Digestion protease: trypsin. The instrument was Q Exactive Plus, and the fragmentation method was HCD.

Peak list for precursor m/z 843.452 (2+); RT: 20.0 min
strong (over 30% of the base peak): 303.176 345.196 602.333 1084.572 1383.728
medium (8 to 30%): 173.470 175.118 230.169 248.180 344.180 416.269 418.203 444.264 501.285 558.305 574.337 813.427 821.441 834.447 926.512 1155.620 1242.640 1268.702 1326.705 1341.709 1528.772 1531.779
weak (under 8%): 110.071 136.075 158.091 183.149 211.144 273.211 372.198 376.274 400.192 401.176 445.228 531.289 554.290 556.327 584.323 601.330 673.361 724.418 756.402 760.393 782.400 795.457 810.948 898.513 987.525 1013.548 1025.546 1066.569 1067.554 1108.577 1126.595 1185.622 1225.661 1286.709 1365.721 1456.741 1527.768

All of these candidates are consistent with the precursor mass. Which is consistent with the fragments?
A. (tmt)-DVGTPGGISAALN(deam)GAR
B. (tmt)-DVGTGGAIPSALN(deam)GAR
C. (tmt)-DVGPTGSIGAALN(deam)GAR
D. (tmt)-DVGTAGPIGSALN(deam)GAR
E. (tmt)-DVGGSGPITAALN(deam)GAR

A. Matched b and y ions by option: 22 for A, 15 for B, 19 for C, 17 for D and 18 for E.

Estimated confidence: 0.99
Peak labels:
y1-NH3: 158.091
y1: 175.118
tag ion: 230.169
y3: 303.176
b1: 345.196
y4-H2O: 400.192
y4-NH3: 401.176
a2: 416.269
y4: 418.203
b2: 444.264
b3: 501.285
y5: 531.289
a4: 574.337
b4-H2O: 584.323
b4: 602.333
y7: 673.361
b6: 756.402
y8: 760.393
b7: 813.427
p-H2O++: 834.447
a8: 898.513
b8: 926.512
y11: 987.525
b9: 1013.548
b10-H2O: 1066.569
y12-NH3: 1067.554
b10: 1084.572
b11: 1155.620
y13: 1185.622
y14: 1242.640
b12: 1268.702
y15: 1341.709
b13-H2O: 1365.721
b13: 1383.728